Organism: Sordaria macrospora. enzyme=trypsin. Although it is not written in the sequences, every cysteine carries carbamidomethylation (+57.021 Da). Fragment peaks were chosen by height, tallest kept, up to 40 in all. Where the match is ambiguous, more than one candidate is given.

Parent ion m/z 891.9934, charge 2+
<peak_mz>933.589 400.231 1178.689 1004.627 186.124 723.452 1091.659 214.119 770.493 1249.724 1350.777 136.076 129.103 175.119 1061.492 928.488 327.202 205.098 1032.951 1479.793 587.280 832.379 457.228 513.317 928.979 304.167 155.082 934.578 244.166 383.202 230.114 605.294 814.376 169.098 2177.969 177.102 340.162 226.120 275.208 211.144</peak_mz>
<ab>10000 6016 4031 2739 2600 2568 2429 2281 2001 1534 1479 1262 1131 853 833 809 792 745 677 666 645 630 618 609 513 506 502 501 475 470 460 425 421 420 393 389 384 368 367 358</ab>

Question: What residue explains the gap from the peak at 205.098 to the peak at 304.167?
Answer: The spacing comes out at 99.069. That corresponds to valine (V), residue mass 99.068.

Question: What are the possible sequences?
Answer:
1. GFVETASSAPLPLIPQR, 0.99

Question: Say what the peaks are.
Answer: y1 175.119, y3 400.231, y4 513.317, y6 723.452, y8 933.589, y9 1004.627, y10 1091.659, y11 1178.689, y12 1249.724, y13 1350.777, b2 205.098, b3 304.167, b6 605.294, y3-NH3 383.202, b6-H2O 587.280, b9-H2O 832.379, a2 177.102, int AP 169.098, int PL 211.144, int PQ 226.120

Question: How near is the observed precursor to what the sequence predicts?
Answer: Theory gives m/z 891.9911; the error is then +2.6 ppm.

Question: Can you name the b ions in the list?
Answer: b2, b3 and b6.

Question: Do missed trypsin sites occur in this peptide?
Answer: No missed sites.

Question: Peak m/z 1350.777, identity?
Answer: What appears at m/z 1350.777 is y13, namely the last 13 residues (TASSAPLPLIPQR), charge 1+.